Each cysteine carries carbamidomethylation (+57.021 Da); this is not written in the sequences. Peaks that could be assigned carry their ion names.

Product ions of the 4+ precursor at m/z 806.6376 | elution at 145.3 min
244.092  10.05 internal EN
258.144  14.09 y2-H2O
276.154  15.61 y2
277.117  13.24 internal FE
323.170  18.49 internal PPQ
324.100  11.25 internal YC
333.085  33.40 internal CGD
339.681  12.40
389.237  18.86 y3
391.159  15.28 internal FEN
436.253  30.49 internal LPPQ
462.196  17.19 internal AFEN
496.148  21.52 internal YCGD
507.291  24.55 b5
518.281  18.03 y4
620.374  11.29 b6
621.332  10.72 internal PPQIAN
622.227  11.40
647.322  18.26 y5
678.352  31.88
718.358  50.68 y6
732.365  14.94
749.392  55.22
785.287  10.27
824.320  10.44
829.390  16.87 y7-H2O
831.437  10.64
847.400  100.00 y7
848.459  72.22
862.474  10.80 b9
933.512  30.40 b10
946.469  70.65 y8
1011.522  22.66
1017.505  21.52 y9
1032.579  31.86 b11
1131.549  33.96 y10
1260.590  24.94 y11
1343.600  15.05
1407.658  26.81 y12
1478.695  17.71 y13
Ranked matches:
  ALPPQIANGAVYCGDFAAFENAVEAEELEK (confident)
Calculated monoisotopic mass: 3222.5179 Da
Bond coverage: 17 of 29
Source protein: SH3 domain-binding glutamic acid-rich-like protein 3 (zgc:153284, A0A671VR41)
Protein positions: 58-87

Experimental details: The sample derives from Sparus aurata. Recorded for this sample: material: skin mucus; treatment: hypoxia. Digested with trypsin. Instrument: Q Exactive.